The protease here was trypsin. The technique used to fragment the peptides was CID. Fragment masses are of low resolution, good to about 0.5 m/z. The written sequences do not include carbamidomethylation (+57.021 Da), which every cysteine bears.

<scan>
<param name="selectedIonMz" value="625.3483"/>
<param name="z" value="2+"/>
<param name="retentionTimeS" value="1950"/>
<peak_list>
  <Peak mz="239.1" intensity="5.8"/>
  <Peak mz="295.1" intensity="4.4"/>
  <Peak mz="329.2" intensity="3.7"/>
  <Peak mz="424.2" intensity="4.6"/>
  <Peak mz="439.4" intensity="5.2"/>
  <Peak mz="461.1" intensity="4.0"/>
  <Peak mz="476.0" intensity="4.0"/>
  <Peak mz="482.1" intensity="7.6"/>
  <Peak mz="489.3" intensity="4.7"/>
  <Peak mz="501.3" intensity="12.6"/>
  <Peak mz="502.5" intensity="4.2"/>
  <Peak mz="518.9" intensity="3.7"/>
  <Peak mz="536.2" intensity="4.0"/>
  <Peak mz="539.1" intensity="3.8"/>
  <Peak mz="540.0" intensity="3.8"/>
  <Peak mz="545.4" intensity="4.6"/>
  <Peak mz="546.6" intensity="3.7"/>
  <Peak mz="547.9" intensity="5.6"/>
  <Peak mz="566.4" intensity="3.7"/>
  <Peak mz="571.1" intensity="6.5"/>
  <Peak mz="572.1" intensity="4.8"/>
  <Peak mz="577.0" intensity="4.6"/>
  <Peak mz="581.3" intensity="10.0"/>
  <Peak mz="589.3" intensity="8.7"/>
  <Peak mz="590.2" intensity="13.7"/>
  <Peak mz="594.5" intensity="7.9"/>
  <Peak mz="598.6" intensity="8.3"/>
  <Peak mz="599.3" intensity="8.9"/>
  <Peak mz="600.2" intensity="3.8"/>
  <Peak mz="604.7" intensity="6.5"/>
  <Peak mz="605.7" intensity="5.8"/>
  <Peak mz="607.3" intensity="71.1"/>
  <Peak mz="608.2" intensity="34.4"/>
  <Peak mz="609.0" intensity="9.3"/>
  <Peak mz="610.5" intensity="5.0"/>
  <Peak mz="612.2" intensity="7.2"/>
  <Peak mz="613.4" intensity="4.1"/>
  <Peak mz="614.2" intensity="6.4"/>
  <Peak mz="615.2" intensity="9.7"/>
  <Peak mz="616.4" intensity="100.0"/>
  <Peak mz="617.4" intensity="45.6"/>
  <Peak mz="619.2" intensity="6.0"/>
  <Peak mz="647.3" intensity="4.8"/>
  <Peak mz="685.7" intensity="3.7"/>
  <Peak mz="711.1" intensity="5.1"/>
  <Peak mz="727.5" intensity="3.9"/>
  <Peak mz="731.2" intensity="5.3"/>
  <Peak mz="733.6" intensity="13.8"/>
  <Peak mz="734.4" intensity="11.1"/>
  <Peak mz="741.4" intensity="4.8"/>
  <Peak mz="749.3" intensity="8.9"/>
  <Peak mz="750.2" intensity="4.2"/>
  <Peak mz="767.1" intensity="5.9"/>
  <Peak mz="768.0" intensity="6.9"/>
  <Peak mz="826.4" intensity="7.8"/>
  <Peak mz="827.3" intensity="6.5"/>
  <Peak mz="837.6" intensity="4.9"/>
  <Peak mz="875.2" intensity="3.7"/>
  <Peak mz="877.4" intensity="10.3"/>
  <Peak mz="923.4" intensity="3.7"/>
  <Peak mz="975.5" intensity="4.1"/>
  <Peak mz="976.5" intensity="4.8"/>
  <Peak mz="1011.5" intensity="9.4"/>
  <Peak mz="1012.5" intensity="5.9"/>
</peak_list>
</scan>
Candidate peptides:
1. HTGQPLDIIQK, 80%
2. HTGQPVEIIQK, 10%
Measured neutral mass: 1248.682 Da
Annotation (top candidate): 239.1 (b2), 424.2 (b4), 501.3 (y4), 599.3 (y5-NH3), 600.2 (y5-NH3 isotope), 731.2 (b7-H2O), 749.3 (b7), 750.2 (b7 isotope), 826.4 (y7), 975.5 (b9), 1011.5 (y9), 1012.5 (y9 isotope)